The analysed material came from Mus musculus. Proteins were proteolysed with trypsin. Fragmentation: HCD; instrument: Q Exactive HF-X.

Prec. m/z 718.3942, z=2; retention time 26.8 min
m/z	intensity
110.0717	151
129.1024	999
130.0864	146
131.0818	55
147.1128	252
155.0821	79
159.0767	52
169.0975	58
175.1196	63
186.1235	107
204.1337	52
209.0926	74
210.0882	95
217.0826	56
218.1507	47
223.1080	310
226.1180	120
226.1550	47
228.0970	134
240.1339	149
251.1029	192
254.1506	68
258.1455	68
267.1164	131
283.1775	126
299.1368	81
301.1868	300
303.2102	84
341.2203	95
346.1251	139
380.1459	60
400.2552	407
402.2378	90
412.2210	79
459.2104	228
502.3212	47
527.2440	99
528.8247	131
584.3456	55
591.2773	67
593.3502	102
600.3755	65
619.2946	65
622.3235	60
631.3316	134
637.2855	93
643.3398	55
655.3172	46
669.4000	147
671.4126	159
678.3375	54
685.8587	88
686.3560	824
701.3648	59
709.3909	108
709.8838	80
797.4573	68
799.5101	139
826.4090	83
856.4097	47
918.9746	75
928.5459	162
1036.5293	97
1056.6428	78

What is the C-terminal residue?
K = lysine.

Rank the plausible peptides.
SYEKEKASLPGVK [0.99]

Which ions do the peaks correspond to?
y1-H2O 129.10; y1-NH3 130.09; y1 147.11; a2 223.11; b2 251.10; internal PGV 254.15; b3 380.15; y4 400.26; y10++ 528.82; y11-H2O++ 584.35; y11++ 593.35; y6 600.38; b5 637.29; y7 671.41; p-H2O++ 709.39; p-NH3++ 709.88; y8 799.51; y9 928.55; b9 1036.53; y10 1056.64

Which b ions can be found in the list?
b2, b3, b5 and b9.

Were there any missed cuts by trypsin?
2, C-terminal to K4 and K6.

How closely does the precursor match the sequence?
m/z calculated: 718.3932. Resulting error: +1.4 ppm.

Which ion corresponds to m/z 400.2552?
The peak at m/z 400.2552 is the ion y4, which here means the last 4 residues (PGVK), charge 1+.